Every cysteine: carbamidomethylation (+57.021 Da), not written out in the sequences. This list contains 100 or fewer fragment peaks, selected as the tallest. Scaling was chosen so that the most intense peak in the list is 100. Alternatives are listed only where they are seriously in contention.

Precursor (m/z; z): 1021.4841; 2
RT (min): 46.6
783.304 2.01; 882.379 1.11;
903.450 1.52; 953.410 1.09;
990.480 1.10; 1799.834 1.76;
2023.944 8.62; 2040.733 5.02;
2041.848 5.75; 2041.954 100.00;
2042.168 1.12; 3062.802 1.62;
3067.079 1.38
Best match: ELHCGDAVAVSTGGLVEDGR - 90%
Mods: only the fixed ones
Backbone bonds with an ion: 6 of 19
Measured neutral mass: 2040.954 Da
Order not shown by the fragments: E1-L2, H3-A7, T12-R20
Fragment ions:
2041.954 precursor
783.304 b7
1799.834 y18
903.450 y9
882.379 b8
990.480 y10
953.410 b9

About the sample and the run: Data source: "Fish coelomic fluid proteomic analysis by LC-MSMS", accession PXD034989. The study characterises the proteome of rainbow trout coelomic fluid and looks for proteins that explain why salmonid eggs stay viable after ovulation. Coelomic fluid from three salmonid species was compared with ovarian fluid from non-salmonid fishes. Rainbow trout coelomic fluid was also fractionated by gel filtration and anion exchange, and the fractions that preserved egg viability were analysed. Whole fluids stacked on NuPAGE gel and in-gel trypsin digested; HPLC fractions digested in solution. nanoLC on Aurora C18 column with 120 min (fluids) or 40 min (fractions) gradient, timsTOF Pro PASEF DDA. For digestion, trypsin was used. Instrument used: timsTOF Pro.